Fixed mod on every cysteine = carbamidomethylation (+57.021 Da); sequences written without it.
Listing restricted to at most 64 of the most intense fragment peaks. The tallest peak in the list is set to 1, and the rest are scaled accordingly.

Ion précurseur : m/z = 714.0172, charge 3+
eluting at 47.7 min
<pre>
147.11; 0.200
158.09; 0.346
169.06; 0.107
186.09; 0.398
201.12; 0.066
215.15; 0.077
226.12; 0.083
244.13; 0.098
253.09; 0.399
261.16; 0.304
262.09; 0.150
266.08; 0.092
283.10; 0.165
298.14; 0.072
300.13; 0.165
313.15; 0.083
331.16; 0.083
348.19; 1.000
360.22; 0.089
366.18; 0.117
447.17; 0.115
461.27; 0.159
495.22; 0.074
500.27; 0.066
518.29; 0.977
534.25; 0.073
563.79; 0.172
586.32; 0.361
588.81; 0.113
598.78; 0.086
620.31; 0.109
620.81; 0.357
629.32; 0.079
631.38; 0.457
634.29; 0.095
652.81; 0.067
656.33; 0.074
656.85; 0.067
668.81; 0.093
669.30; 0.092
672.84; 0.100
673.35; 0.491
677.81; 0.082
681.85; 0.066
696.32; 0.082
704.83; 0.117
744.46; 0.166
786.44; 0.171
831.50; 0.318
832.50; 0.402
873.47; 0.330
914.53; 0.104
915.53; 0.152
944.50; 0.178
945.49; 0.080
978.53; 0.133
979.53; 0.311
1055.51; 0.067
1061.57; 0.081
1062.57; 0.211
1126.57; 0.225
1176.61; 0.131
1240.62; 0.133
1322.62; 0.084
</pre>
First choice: DHIEKELSDEASLSPEAAAK
Conf.: 99%
Mass error: -1.6 ppm; Intensity explained: 27%; Bonds covered: 11 of 19; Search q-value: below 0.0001; Protein match: START domain-containing protein (Esi_0006_0149, D8LQJ8); Residues the ladder does not order: D1-H2, K5-D9, P15-E16
Peak identities: 147.11: y1, 360.22: y4, 586.32: y6, 673.35: y7, 786.44: y8, 873.47: y9, 944.50: y10, 253.09: b2, 366.18: b3, 495.22: b4, 534.25: b9 2+, 598.78: b10 2+, 634.29: b11 2+, 677.81: b12 2+, 201.12: y2-NH3, 656.33: y7-NH3, 668.81: b12-H2O 2+, 669.30: b12-NH3 2+, 298.14: int. PEA, 500.27: int. IEKE

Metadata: This sample is of Ectocarpus siliculosus origin. Conditions of this sample: strain: Ec32; material: histones from isolated nuclei; extract: acid-extracted histones, SDS-PAGE gel band, protease digest. The proteins had been digested by trypsin. Instrument: Q Exactive HF-X, HCD.